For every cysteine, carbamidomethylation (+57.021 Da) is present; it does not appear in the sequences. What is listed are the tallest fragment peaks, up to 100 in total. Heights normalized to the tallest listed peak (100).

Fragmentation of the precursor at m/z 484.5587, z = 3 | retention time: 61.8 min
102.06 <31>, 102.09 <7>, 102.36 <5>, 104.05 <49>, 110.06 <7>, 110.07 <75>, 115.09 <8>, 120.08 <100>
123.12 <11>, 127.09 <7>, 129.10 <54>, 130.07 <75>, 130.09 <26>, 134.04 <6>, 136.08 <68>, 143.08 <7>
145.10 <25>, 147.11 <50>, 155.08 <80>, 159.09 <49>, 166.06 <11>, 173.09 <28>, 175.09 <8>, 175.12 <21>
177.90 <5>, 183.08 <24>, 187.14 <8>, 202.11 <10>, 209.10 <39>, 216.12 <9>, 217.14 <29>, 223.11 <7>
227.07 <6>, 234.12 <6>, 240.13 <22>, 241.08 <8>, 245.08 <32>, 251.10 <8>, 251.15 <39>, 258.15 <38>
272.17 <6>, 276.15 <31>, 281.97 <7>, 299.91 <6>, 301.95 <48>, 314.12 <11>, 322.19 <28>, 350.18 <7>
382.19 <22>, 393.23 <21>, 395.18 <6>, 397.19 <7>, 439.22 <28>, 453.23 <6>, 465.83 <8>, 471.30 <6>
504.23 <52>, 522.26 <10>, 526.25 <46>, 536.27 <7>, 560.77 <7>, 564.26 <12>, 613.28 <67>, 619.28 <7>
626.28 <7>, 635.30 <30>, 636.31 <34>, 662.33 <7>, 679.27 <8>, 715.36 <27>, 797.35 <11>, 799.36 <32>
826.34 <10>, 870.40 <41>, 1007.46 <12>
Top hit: EAMIHAWSSYEK (99%)
Molecular formula: C65H94N16O20S
Monoisotopic mass: 1450.6551 Da
Explained intensity: 57%
Cleavages seen: 10 of 11
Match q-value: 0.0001
Protein: Mannosyl-oligosaccharide 1,2-alpha-mannosidase MNS1 (MNS1, Q9C512)
Protein positions: 103-114
Species: Arabidopsis thaliana
Order not fixed by the main ion series: E1-A2
Identified fragments:
| m/z | ion |
|---|---|
| 102.06 | a1+ |
| 104.05 | M immonium |
| 110.07 | H immonium |
| 129.10 | y1-H2O+ |
| 130.09 | y1-NH3+ |
| 136.08 | Y immonium |
| 147.11 | y1+ |
| 159.09 | W immonium |
| 173.09 | a2+ |
| 183.08 | b2-H2O+ |
| 209.10 | internal HA |
| 223.11 | internal SY-CO |
| 251.10 | internal SY |
| 251.15 | internal IH |
| 258.15 | y2-H2O+ |
| 276.15 | y2+ |
| 314.12 | b3-H2O+ |
| 322.19 | internal IHA |
| 382.19 | internal MIH |
| 395.18 | internal HAW |
| 439.22 | y3+ |
| 504.23 | y8++ |
| 526.25 | y4+ |
| 560.77 | y9++ |
| 564.26 | b5-H2O+ |
| 613.28 | y5+ |
| 626.28 | y10++ |
| 635.30 | b6-H2O+ |
| 799.36 | y6+ |
| 870.40 | y7+ |
| 1007.46 | y8+ |

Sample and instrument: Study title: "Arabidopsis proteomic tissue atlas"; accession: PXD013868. Taxonomy: Arabidopsis thaliana. Conditions of this sample: strain: Columbia-0; genotype: wild type. The proteins had been digested by trypsin. The instrument was Q Exactive HF, and the fragmentation method was HCD.